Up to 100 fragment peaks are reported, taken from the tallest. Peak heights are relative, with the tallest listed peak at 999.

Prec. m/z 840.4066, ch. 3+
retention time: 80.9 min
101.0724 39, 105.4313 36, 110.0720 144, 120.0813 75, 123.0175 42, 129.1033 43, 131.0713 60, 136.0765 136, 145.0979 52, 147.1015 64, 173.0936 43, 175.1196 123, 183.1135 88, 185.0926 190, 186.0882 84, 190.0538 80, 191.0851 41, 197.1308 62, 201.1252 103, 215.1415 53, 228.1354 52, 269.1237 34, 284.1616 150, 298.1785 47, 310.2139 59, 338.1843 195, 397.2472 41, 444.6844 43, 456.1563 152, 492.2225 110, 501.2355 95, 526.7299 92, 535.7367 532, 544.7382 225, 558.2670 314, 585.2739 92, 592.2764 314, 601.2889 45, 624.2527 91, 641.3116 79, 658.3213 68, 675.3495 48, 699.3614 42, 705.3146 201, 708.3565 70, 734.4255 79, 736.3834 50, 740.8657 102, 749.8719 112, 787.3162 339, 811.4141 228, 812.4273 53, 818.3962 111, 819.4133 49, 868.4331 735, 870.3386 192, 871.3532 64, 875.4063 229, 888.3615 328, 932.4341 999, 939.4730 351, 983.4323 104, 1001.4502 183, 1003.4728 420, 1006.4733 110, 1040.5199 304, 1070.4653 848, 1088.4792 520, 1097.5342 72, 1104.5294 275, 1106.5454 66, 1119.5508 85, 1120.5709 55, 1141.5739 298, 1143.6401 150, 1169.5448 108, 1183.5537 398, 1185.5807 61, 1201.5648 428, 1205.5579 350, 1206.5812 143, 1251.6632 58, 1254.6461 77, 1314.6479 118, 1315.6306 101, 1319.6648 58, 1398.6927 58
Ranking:
* (+42.01)-M(+15.99)EHPAYTLSLLTTAGGLM(+15.99)GYYR [99%]
PTMs: acetylation on the N-terminus, oxidation on M1 and oxidation on M18 | Precursor error: +4.3 ppm | Share of listed intensity explained: 80% | Backbone bonds with an ion: 18 of 21 | Organism: Saccharomyces cerevisiae | Order not shown by the fragments: E2-H3, P4-A5, G19-Y20
Assignments: 175.12 [y1]; 338.18 [y2]; 558.27 [y4]; 705.31 [y5]; 818.40 [y6]; 875.41 [y7]; 932.43 [y8]; 1003.47 [y9]; 1104.53 [y10]; 1205.56 [y11]; 190.05 [b1]; 456.16 [b3]; 624.25 [b5]; 787.32 [b6]; 888.36 [b7]; 444.68 [b7 2+]; 1001.45 [b8]; 501.24 [b8 2+]; 1088.48 [b9]; 544.74 [b9 2+]; 1201.56 [b10]; 601.29 [b10 2+]; 1314.65 [b11]; 708.36 [b12 2+]; 641.31 [y5-CH4SO]; 811.41 [y7-CH4SO]; 868.43 [y8-CH4SO]; 1040.52 [y10-CH4SO]; 1141.57 [y11-CH4SO]; 939.47 [y17-H2O 2+]; 870.34 [b7-H2O]; 983.43 [b8-H2O]; 492.22 [b8-H2O 2+]; 1070.47 [b9-H2O]; 535.74 [b9-H2O 2+]; 1183.55 [b10-H2O]; 592.28 [b10-H2O 2+]; 749.87 [b13-H2O 2+]; 145.10 [internal TA-CO]; 173.09 [internal TA]; 183.11 [internal LS-H2O]; 186.09 [internal AGG]; 197.13 [internal TL-H2O]; 201.13 [internal LS]; 215.14 [internal TL]; 228.14 [internal GGL]; 110.07 [imm(H)]; 136.08 [imm(Y)]

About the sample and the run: Derived from Saccharomyces cerevisiae. Conditions of this sample: material: mitochondria; genotype: fmp40 deletion; method: Orbitrap Exploris 480, DDA positive mode. For digestion, trypsin was used. The data were collected using HCD fragmentation.